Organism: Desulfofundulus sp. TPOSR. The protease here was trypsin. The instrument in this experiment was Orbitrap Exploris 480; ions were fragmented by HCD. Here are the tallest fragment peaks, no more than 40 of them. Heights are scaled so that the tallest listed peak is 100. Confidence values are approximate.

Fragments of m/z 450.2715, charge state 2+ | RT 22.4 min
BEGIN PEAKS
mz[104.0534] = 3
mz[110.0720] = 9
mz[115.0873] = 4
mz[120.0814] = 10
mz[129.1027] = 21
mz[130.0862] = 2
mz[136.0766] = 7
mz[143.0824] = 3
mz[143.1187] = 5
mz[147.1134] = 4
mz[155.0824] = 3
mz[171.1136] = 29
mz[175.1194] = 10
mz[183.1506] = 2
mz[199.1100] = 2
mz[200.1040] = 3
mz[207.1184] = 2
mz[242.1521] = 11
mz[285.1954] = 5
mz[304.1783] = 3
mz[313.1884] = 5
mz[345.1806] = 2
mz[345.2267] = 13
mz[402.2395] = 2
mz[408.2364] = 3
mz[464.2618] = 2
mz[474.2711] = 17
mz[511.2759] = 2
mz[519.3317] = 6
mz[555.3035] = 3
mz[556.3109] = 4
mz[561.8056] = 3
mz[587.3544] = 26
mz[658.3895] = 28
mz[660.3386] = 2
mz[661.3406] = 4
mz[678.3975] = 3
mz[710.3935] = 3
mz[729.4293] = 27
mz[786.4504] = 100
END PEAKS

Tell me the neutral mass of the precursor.
That works out to 898.528 Da: (m/z − 1.00728) × 2.

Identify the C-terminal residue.
That is arginine (R).

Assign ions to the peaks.
115.09 = internal AA-28, 143.08 = internal AA, 143.12 = a2, 171.11 = b2, 175.12 = y1, 200.10 = internal GAA, 242.15 = b3, 285.20 = a4, 313.19 = b4, 345.23 = y3, 474.27 = y4, 587.35 = y5, 658.39 = y6, 729.43 = y7, 786.45 = y8

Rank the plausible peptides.
IGAALEGIR 0.99

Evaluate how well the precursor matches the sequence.
The theoretical m/z is 450.2691, which gives an error of +5.4 ppm.

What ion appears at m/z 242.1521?
Ion: b3. m/z: 242.1521. Corresponds to the first 3 residues (IGA), charge 1+.

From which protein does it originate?
DNA polymerase III subunit delta (SAMN02745219_00094, A0A1M6AC07, Desulfofundulus thermosubterraneus), residues 239 to 247.

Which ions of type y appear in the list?
y1, y3, y4, y5, y6, y7 and y8.